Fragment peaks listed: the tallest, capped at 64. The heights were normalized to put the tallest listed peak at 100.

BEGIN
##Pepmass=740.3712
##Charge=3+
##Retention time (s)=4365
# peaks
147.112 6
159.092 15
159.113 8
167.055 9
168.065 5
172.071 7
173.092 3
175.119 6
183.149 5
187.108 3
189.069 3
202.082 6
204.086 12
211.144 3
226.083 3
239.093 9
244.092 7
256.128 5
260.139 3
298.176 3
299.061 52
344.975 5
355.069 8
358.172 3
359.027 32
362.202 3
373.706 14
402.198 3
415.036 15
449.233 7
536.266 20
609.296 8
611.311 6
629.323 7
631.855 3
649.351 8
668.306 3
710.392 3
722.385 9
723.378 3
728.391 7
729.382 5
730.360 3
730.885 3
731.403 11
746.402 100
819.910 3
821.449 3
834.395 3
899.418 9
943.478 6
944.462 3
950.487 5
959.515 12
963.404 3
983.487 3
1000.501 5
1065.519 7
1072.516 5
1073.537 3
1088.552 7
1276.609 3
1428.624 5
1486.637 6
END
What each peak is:
m/z 147.112: y1 +K
m/z 362.202: y3 +TN
m/z 449.233: y4 +S
m/z 536.266: y5 +S
m/z 649.351: y6 +L
m/z 746.402: y7 +P
m/z 373.706: y7(2+)
m/z 959.515: y9 +NV
m/z 1088.552: y10 +E
m/z 1276.609: y12 +GM
m/z 173.092: b2 +AT
m/z 402.198: b5 +TGA
m/z 629.323: b7 +QV
m/z 943.478: b10 +SNL
m/z 1000.501: b11 +G
m/z 728.391: y7-H2O
m/z 729.382: y7-NH3
m/z 1065.519: y21-H2O(2+)
m/z 256.128: b3-H2O
m/z 611.311: b7-H2O
m/z 983.487: b11-NH3
m/z 159.113: internal VS-CO
m/z 183.149: internal PL-CO
m/z 187.108: internal VS
m/z 189.069: internal GM
m/z 202.082: internal SN
m/z 211.144: internal PL
m/z 226.083: internal EN-H2O
m/z 244.092: internal EN
m/z 298.176: internal PLS
m/z 358.172: internal TGAQ
Putative IDs:
  ATTGAQVSNLGMENVPLSSTNK, probability 99%
Modifications: none; Molecular formula: C91H155N27O35S; Calculated mass: 2218.0900 Da; Error: +0.8 ppm; Bond coverage: 13 of 21; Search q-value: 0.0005; Observed mass: 2218.092 Da

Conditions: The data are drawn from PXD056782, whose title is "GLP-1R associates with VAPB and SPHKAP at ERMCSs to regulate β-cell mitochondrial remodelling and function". The sample was sourced from Rattus norvegicus. The protease used was trypsin. Run on Q Exactive, fragmented with HCD.